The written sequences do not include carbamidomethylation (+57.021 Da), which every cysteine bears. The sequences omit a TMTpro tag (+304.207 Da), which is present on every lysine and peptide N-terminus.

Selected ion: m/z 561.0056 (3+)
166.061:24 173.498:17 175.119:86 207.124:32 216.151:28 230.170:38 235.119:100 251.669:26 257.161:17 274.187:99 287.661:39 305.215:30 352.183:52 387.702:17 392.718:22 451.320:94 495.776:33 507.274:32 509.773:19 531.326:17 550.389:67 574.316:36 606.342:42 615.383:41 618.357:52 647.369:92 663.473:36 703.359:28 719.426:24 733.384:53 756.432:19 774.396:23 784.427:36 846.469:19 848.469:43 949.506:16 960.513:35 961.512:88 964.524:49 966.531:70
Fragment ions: 451.320 = y1 +K, 550.389 = y2 +V, 663.473 = y3 +I, 647.369 = b3 +NLD, 784.427 = b4 +H, 392.718 = b4²⁺, 509.773 = b6²⁺ +PH, 756.432 = a4, 305.215 = intact tag
Peptide: NLDHPHIVK
P(correct): 0.99
PTMs: only the fixed ones
Precursor error: -1.1 ppm
Explained intensity: 25%
Bond coverage: 5 of 8
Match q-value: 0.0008
Protein: Protein-tyrosine kinase 2-beta (Ptk2b, P70600)
Position in protein: 480-488
Species: Rattus norvegicus
Observed mass: 1679.995 Da

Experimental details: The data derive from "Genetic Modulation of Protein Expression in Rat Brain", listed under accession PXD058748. The sample was prepared from Rattus norvegicus. Recorded for this sample: material: whole brain. Proteolytic enzyme: trypsin. Mass spectrometer: Orbitrap Fusion. Fragmentation method: HCD.